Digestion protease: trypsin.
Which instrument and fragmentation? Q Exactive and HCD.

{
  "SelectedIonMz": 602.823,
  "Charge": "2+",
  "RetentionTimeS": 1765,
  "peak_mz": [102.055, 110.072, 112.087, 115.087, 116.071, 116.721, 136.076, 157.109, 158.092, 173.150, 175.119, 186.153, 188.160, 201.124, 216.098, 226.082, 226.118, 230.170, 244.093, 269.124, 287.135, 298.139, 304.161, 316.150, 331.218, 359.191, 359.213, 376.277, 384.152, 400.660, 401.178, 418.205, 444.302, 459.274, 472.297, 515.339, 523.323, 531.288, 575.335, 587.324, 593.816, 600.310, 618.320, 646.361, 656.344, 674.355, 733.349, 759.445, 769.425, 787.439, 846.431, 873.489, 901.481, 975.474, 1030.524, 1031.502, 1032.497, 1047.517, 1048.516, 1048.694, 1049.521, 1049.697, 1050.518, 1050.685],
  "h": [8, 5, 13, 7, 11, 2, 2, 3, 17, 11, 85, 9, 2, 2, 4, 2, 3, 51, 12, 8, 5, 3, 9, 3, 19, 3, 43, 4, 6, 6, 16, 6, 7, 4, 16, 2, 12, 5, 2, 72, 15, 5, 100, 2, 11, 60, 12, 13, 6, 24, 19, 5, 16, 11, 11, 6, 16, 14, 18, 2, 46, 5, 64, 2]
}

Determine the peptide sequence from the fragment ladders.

The precursor at m/z 602.823 with charge 2+ has a neutral mass of 1203.631 Da.

Reading from the C-terminal end, the y series starts at water plus a proton (19.018):
y1 175.119: +156.101 = R
y2 304.161: +129.042 = E
y3 418.205: +114.044 = N
y4 531.288: +113.083 = L/I
y5 618.320: +87.032 = S
y6 733.349: +115.029 = D
y7 846.431: +113.082 = L/I
From the final y ion to the full peptide (MH+): 358.21 = E with the terminal +229.16

Reading from the N-terminal end, the b series starts at a proton (1.007):
b1 359.213: +358.206 = E with the terminal +229.16
b2 472.297: +113.084 = L/I
b3 587.324: +115.027 = D
b4 674.355: +87.031 = S
b5 787.439: +113.084 = L/I
b6 901.481: +114.042 = N
b7 1030.524: +129.043 = E
Gap from the last b ion to MH+ - H2O: 156.10 = R

The matched peptide reads [TMT6plex]-EIDSLNER and has a calculated mass of 1203.630 Da. The masses do not tell L from I, so that choice is not read from the ladders.

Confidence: 99%
Fragment matches:
immonium E: 102.055
immonium R-NH3: 112.087
y1-H2O+: 157.109
y1-NH3+: 158.092
y1+: 175.119
internal SL: 201.124
internal NE-CO: 216.098
internal NE-H2O: 226.082
intact tag: 230.170
internal NE: 244.093
y2-NH3+: 287.135
internal IDS-H2O: 298.139
y2+: 304.161
internal IDS: 316.150
a1+: 331.218
b1+: 359.213
y3-NH3+: 401.178
y3+: 418.205
a2+: 444.302
b2+: 472.297
y4+: 531.288
b3+: 587.324
parent-H2O++: 593.816
y5-H2O+: 600.310
y5+: 618.320
a4+: 646.361
b4-H2O+: 656.344
b4+: 674.355
y6+: 733.349
a5+: 759.445
b5-H2O+: 769.425
b5+: 787.439
y7+: 846.431
a6+: 873.489
b6+: 901.481
b7+: 1030.524